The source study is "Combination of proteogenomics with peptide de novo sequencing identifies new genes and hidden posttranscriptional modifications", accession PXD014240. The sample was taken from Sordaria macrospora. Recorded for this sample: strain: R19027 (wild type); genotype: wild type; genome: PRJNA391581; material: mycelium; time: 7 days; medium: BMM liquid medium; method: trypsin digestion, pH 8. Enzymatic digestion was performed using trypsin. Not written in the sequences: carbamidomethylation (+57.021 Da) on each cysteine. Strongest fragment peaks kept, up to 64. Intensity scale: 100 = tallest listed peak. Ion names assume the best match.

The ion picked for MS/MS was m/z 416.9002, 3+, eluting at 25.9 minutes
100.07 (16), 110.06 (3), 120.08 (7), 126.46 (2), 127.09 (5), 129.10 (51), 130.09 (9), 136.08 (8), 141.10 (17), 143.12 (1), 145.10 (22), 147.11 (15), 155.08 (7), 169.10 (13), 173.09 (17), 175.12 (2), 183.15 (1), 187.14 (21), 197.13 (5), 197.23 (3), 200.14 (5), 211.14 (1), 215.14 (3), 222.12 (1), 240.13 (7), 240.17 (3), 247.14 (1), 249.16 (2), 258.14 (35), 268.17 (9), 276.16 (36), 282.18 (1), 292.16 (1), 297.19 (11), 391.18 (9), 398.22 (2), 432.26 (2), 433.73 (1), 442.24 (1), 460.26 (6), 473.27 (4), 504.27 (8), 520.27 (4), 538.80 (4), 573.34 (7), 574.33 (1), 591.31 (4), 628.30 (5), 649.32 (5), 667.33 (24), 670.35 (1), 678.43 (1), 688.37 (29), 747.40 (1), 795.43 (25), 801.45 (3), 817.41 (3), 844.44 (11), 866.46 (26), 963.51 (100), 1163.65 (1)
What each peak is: [(147.11, "y1"), (276.16, "y2"), (391.18, "y3"), (504.27, "y4"), (667.33, "y5"), (795.43, "y6"), (398.22, "y6++"), (866.46, "y7"), (433.73, "y7++"), (963.51, "y8"), (538.80, "y9++"), (173.09, "b2"), (129.10, "y1-H2O"), (130.09, "y1-NH3"), (258.14, "y2-H2O"), (649.32, "y5-H2O"), (155.08, "b2-H2O"), (268.17, "b3-H2O"), (145.10, "a2"), (141.10, "internal-PA-CO"), (169.10, "internal-PA"), (183.15, "internal-IP-CO"), (187.14, "internal-TI-CO"), (197.13, "internal-TI-H2O"), (200.14, "internal-AK"), (211.14, "internal-IP"), (215.14, "internal-TI"), (282.18, "internal-IPA"), (292.16, "internal-KY"), (297.19, "internal-PAK"), (460.26, "internal-PAKY"), (520.27, "internal-KYLD"), (573.34, "internal-PAKYL"), (688.37, "internal-PAKYLD"), (136.08, "immonium Y")]
Shortlist:
1. ATIPAKYLDEK - 99%
Formula: C57H93N13O18 | Monoisotopic mass: 1247.6762 Da | Explained intensity: 85% | Bonds covered: 9 of 10 | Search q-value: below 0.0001 | Protein: S-adenosylmethionine synthase (SMACR_04316, A0A8S8ZY57) | Species: Sordaria macrospora | Residues the ladder does not order: A1-T2